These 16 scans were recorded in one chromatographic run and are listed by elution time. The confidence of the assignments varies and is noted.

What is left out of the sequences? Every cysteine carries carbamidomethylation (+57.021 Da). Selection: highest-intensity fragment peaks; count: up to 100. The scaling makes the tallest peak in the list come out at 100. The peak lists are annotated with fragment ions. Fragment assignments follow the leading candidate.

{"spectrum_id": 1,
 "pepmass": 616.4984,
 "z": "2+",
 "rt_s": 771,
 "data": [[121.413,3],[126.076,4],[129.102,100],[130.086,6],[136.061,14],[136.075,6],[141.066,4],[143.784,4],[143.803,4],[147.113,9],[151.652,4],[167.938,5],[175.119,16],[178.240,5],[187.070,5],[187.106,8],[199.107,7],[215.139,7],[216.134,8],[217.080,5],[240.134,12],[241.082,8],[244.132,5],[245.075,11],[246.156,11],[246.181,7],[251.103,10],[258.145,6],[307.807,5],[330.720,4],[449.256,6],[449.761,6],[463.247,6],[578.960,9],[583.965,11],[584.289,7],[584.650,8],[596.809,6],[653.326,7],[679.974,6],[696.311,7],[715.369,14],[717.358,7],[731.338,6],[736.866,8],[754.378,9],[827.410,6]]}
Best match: none found

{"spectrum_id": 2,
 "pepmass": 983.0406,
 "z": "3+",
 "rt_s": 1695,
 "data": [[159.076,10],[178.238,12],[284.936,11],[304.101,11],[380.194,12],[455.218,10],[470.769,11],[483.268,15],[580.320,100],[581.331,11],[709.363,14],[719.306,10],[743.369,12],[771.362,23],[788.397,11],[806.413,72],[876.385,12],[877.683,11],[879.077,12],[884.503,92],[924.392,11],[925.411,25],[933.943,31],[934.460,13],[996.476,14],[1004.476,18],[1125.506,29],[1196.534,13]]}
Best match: none found

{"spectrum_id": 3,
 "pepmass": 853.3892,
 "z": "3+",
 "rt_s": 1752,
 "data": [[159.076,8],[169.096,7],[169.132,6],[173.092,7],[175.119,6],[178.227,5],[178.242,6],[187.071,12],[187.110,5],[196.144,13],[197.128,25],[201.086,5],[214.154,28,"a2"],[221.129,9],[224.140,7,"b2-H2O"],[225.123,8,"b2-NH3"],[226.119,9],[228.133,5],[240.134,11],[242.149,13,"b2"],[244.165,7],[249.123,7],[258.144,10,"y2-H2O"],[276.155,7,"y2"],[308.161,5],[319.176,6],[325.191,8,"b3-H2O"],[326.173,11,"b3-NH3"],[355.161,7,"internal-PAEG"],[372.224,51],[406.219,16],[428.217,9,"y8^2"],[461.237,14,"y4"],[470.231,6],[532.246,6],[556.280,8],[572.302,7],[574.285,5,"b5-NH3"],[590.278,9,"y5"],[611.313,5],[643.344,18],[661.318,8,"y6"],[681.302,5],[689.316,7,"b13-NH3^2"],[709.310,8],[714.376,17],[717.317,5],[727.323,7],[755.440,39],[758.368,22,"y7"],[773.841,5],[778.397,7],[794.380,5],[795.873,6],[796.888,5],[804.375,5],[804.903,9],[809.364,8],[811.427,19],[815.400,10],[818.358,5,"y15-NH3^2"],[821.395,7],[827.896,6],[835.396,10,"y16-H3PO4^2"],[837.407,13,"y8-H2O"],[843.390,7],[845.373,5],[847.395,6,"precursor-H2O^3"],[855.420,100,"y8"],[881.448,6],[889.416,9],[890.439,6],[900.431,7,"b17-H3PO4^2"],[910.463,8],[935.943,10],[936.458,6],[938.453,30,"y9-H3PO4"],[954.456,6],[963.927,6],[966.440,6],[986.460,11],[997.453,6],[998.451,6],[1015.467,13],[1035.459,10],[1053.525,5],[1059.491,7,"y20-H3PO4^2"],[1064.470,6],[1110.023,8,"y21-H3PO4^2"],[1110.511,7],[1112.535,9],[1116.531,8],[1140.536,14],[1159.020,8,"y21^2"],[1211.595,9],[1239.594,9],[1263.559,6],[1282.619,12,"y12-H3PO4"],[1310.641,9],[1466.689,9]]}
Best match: QLTFTAEDSGKESKT(ph)PPAEGQEK
Chance of being right: 80%
Could also be: QLTFTAEDSGKES(ph)KTPPAEGQEK (prob. 10%); anything else (prob. 10%)
The fragments leave the site open.

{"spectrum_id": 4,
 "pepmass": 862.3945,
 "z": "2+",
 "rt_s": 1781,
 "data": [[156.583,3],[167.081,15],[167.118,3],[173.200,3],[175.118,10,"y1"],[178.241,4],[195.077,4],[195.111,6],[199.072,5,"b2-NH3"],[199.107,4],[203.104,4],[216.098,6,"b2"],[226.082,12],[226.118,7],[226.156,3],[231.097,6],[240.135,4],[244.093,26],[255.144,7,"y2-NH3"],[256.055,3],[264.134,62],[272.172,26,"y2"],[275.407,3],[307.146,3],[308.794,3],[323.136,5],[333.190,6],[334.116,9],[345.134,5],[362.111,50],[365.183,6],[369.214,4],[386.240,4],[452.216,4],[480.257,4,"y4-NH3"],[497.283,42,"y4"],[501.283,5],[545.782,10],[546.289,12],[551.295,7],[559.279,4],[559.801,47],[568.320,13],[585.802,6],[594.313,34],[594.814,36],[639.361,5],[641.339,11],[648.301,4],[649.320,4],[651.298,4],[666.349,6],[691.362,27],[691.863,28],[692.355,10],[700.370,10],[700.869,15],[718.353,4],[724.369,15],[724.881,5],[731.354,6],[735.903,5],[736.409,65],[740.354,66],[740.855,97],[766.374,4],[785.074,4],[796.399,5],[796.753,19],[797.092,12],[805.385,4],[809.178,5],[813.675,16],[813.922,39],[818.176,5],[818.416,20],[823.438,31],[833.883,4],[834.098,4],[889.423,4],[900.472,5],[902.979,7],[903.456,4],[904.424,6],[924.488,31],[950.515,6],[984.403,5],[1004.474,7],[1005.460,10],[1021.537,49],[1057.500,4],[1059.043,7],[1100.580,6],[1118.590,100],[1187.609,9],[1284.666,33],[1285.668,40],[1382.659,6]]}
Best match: SQQPPECGSQQPQPR
Chance of being right: 30%
Could also be: anything else (prob. 70%)

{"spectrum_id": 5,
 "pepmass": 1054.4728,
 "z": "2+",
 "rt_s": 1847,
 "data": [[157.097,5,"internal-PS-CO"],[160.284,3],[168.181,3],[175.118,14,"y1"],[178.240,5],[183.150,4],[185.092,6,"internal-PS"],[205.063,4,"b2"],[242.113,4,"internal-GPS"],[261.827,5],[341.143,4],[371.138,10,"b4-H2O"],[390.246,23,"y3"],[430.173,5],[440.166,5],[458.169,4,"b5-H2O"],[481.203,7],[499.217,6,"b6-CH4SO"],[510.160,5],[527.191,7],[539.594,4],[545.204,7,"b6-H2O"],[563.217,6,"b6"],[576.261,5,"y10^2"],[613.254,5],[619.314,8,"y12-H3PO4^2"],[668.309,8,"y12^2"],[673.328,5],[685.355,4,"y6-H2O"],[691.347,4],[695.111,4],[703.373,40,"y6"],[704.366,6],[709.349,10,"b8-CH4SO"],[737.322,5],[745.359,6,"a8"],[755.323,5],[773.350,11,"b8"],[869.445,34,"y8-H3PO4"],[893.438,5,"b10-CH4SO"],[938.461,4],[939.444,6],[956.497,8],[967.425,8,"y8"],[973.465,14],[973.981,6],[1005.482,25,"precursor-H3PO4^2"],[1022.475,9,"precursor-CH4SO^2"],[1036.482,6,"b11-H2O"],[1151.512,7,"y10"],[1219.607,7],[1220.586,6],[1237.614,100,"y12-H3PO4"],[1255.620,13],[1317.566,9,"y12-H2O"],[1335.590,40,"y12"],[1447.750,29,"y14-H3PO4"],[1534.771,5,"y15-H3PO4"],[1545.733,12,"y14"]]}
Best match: M(ox)GPSSSPIPSPSPS(ph)PTDSKR
Chance of being right: 98%
Could also be: nothing close

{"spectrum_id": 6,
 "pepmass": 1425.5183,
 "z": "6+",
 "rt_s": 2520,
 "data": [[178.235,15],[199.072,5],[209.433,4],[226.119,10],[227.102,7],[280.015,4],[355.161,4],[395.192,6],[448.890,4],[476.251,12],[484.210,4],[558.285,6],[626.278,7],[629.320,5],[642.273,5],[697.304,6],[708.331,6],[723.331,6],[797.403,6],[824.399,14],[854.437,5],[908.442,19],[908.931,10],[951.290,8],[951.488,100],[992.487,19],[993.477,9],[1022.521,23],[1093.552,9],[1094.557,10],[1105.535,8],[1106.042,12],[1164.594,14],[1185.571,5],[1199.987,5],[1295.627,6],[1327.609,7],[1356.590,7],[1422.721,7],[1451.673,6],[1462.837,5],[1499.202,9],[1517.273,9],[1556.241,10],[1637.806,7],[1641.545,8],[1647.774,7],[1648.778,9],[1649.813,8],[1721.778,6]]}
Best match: unassigned

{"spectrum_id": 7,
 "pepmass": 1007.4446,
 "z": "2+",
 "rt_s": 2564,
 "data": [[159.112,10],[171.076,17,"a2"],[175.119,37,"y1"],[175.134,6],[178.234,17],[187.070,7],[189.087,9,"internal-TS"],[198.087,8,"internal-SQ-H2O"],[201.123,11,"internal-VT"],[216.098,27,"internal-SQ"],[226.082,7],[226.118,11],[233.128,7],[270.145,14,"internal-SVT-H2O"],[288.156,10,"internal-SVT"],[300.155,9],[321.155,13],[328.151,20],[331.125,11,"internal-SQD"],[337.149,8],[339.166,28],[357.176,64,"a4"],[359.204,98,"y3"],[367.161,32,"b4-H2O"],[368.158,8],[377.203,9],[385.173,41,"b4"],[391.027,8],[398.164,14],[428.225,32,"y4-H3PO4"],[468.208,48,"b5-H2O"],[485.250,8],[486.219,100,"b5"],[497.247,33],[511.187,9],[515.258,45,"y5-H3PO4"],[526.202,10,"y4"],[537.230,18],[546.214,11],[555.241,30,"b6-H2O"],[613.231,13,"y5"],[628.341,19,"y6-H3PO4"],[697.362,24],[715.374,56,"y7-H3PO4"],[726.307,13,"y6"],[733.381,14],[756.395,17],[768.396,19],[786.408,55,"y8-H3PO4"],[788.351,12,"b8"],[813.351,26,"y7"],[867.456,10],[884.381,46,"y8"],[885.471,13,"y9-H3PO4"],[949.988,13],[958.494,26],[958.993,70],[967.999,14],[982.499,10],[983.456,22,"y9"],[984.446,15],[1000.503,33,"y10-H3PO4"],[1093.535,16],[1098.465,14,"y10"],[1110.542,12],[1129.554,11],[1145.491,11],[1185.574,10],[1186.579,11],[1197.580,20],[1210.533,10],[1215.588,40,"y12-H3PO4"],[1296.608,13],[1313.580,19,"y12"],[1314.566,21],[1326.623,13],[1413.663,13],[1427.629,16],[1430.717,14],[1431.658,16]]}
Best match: (pyro)-QSSVTSQSQDVASLSS(ph)PSR
Chance of being right: 98%
Could also be: nothing close

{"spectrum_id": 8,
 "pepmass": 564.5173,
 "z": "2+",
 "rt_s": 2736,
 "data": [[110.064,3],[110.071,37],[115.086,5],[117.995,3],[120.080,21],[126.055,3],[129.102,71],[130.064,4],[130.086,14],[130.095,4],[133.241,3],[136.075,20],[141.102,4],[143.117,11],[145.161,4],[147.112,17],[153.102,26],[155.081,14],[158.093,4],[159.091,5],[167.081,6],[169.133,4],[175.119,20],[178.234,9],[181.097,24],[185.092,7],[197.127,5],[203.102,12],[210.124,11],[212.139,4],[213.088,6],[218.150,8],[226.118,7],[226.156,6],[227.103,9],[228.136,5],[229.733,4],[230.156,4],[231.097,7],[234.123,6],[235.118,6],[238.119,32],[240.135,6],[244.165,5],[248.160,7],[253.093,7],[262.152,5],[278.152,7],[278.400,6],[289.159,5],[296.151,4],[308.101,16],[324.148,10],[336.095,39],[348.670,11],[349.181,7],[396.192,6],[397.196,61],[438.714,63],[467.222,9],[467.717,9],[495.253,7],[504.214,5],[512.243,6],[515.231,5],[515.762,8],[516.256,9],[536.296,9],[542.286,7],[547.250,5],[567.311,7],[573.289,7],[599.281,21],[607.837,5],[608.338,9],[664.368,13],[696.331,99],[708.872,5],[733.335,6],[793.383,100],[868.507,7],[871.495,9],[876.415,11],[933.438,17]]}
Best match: no peptide assigned

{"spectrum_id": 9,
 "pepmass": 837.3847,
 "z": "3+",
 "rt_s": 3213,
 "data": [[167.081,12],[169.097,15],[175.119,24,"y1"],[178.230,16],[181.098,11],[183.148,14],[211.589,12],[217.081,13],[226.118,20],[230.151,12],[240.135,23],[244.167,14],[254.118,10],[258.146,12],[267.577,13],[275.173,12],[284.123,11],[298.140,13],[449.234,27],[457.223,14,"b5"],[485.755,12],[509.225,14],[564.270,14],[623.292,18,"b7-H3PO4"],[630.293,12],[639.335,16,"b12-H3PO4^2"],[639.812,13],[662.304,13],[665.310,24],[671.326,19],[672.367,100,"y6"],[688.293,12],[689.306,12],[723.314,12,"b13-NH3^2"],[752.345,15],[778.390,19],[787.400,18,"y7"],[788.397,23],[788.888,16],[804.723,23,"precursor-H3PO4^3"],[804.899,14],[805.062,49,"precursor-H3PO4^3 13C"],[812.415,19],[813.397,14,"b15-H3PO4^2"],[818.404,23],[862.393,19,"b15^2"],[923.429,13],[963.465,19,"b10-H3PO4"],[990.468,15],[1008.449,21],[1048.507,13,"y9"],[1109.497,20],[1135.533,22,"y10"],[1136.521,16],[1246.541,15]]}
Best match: GAGDRPS(ph)PKDKWSNFDPTGLER
Chance of being right: 90%
Could also be: nothing close

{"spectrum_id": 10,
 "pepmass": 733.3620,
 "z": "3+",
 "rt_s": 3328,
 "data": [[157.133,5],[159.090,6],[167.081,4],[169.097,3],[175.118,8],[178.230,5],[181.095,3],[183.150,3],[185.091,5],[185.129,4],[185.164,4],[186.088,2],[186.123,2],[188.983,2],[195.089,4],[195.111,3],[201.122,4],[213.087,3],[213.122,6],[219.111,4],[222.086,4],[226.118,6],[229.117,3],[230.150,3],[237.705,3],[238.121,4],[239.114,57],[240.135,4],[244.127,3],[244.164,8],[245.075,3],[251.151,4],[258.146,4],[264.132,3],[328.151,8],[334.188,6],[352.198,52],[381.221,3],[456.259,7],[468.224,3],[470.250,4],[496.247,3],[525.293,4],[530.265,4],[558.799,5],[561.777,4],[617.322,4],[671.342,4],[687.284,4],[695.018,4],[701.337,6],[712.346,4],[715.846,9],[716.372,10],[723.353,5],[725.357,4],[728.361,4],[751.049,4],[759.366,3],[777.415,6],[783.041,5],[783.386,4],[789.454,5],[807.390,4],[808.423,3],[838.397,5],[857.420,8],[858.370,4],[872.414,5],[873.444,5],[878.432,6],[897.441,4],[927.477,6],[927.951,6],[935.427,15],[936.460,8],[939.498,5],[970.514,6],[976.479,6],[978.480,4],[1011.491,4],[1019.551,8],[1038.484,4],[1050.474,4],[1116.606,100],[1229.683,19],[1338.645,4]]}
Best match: no reliable match

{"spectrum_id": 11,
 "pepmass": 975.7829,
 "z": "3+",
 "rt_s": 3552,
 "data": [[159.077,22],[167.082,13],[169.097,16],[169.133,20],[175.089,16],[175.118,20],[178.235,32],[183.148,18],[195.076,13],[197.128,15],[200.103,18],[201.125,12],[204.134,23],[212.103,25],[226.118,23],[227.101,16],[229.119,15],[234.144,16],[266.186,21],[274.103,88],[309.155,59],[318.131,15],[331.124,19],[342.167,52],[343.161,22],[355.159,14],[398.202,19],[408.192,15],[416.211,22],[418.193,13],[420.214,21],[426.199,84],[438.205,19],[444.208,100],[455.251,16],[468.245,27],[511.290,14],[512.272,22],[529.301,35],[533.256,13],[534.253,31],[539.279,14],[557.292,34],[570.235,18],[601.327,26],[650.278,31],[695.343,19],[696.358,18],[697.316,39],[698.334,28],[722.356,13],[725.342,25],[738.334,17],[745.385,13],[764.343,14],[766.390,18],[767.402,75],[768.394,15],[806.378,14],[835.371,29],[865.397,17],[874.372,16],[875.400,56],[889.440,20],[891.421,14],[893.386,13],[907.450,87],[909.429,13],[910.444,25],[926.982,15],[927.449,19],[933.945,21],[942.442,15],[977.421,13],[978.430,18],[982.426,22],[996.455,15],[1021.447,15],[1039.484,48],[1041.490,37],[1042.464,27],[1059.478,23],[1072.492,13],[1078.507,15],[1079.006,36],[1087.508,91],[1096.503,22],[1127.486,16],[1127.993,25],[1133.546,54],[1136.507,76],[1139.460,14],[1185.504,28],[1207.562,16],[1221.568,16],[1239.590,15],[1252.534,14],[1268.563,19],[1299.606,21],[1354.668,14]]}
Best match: no confident match

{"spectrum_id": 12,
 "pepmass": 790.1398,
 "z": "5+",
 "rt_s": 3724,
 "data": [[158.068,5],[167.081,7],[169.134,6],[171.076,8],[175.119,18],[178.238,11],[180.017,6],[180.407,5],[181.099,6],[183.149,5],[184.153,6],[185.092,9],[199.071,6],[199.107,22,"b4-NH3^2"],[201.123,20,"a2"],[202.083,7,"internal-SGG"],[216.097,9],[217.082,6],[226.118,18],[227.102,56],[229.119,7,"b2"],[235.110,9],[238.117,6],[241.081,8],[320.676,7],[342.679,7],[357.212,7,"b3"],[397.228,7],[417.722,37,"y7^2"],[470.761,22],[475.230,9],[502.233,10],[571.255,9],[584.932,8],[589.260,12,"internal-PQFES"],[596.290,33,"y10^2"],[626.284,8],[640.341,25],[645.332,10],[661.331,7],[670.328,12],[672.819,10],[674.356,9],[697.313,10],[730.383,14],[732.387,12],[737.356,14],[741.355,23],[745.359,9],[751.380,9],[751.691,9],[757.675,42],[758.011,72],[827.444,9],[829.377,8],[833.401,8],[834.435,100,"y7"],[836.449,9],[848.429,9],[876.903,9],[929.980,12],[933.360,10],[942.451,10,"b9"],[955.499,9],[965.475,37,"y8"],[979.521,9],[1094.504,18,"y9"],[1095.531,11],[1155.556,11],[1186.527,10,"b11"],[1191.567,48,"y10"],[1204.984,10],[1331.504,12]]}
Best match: DLKGPSSQEDESGGLEDS(ph)PDRGACSTPEMPQFESVK
Chance of being right: 35%
Could also be: DLKGPSSQEDES(ph)GGLEDSPDRGACSTPEMPQFESVK (prob. 10%); DLKGPSSQEDESGGLEDSPDRGACST(ph)PEMPQFESVK (prob. 10%); DLKGPSSQEDESGGLEDSPDRGACS(ph)TPEMPQFESVK (prob. 5%); anything else (prob. 40%)
The fragments leave the site open.

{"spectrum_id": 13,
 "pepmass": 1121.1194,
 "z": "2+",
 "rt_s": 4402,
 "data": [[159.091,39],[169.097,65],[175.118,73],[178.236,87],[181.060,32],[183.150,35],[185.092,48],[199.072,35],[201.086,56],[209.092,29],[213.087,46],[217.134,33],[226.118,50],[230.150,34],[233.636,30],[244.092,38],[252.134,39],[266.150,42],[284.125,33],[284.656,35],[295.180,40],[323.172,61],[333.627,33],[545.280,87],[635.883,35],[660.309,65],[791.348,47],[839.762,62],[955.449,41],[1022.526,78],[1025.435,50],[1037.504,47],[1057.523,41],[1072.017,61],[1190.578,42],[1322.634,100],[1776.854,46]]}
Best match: no reliable match

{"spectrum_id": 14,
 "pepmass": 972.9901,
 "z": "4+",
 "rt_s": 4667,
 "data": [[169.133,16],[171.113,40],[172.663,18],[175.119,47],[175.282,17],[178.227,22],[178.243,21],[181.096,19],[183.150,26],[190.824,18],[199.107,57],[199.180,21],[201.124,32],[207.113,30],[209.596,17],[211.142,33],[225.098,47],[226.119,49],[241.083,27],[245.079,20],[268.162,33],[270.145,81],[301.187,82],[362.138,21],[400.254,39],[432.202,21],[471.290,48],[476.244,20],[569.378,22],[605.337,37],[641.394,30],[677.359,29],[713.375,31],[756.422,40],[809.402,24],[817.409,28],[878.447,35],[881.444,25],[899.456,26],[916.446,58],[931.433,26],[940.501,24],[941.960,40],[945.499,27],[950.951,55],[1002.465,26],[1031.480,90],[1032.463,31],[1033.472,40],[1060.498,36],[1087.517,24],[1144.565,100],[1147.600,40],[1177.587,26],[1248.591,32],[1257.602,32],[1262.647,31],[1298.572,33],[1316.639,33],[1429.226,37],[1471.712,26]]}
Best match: unknown

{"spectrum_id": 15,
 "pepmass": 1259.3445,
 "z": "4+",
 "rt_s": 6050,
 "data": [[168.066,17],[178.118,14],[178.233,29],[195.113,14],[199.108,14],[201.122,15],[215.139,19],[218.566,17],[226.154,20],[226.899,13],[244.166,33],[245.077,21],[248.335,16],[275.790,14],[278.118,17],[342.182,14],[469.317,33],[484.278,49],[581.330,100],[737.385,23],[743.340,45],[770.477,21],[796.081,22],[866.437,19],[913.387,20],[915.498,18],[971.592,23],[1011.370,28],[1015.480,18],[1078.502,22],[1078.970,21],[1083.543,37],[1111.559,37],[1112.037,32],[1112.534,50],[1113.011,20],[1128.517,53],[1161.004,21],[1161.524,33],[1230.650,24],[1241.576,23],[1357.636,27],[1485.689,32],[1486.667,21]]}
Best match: no confident match

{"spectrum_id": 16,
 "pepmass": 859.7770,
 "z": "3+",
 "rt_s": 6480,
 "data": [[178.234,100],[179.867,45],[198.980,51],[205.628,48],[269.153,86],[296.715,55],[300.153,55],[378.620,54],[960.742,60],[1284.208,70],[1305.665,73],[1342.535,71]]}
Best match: no reliable match

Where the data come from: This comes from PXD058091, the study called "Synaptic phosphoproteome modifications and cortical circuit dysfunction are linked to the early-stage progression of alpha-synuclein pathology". Species sampled: Mus musculus. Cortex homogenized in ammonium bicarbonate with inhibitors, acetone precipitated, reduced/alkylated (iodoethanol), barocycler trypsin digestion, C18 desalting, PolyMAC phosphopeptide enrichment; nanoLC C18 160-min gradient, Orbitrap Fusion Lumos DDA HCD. Sample details: strain: C57; material: sensorimotor cortex homogenate; treatment: alpha-synuclein preformed fibrils; time: 3 months post-injection; extract: phosphopeptide enrichment (PolyMAC). Enzymatic digestion was performed using trypsin. Mass spectrometer Orbitrap Fusion Lumos, fragmentation HCD.